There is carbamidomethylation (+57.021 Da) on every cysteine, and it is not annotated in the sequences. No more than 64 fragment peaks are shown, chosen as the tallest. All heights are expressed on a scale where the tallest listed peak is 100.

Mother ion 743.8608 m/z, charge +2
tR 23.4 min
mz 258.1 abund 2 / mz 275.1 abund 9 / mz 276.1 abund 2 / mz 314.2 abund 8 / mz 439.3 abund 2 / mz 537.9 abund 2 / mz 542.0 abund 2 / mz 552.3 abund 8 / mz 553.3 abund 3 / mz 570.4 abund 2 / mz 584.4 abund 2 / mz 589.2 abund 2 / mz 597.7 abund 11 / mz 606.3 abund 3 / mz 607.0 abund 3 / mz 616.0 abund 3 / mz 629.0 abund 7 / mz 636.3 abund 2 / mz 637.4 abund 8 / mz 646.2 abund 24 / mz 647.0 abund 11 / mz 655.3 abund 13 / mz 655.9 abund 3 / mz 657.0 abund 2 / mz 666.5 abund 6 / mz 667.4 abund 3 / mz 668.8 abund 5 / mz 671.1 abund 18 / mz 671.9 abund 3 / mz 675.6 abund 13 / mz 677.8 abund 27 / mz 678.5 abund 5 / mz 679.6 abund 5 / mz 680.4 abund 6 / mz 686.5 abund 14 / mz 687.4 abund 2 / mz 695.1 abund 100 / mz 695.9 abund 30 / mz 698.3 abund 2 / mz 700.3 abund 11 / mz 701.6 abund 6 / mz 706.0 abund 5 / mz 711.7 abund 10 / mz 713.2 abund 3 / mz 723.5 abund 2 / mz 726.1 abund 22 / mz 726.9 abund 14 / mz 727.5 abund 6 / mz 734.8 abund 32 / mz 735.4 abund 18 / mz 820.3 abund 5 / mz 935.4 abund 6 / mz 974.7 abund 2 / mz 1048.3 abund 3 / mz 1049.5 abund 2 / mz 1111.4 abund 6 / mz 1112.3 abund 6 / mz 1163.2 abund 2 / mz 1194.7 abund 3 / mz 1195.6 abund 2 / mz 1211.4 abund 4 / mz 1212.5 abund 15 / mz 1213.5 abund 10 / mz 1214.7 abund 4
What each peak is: {"439.3": "y3 +YEK", "552.3": "y4 +I", "1111.4": "y9", "1212.5": "y10 +T", "607.0": "y10^2", "675.6": "y11^2 +H", "275.1": "b2 +HH", "584.4": "b5 +THA", "820.3": "b7 +HV", "935.4": "b8 +D", "1211.4": "b10 +IY", "671.1": "b11^2 +E", "734.8": "precursor-H2O^2", "553.3": "y4+i", "1213.5": "y10+i"}
Best hit: HHTHAHVDIYEK (very high, 99%)
Modifications: none
Formula: C66H95N21O19
Share of listed intensity explained: 24%
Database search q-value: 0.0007
Protein: NADPH:adrenodoxin oxidoreductase, mitochondrial (Fdxr, Q61578)
Taxon: Mus musculus
Precursor neutral mass: 1485.707 Da

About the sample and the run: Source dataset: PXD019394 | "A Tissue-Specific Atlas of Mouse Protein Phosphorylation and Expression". The sample comes from Mus musculus. The enzyme used for digestion was trypsin. The peptide ions were fragmented by CID; the mass spectrometer was LTQ Orbitrap. Low-resolution MS/MS; allow 0.5 m/z on fragment masses.